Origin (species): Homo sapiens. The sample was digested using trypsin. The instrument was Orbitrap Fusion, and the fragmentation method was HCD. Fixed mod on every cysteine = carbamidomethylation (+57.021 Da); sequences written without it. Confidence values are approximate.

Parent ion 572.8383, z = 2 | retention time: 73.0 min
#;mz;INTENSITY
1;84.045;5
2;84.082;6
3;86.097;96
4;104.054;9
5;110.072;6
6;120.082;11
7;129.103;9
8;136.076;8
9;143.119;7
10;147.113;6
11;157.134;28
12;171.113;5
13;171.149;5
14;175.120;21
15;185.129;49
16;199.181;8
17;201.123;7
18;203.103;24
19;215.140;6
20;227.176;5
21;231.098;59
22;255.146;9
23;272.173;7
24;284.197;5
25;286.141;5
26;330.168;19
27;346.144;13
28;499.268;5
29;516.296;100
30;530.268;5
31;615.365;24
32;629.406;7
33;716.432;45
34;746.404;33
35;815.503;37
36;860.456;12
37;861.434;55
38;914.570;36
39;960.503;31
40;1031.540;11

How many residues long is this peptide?
Peptide length = 10 residues.

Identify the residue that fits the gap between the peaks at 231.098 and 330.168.
Delta = 99.070; match: valine (V) (residue mass 99.068).

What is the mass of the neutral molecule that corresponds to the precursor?
1143.662 Da, obtained as 2 × (m/z − 1.00728).

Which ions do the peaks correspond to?
m/z 175.120: y1
m/z 629.406: y5
m/z 716.432: y6
m/z 815.503: y7
m/z 914.570: y8
m/z 231.098: b2
m/z 330.168: b3
m/z 203.103: a2
m/z 199.181: internal-LL-CO
m/z 201.123: internal-SL
m/z 227.176: internal-LL
m/z 84.045: imm. E-H2O
m/z 86.097: imm. L/I

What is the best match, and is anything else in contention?
TEVVSLLLDR
Estimated probability: 99%

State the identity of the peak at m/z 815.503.
The m/z 815.503 peak is y7, meaning the last 7 residues (VSLLLDR), charge 1+.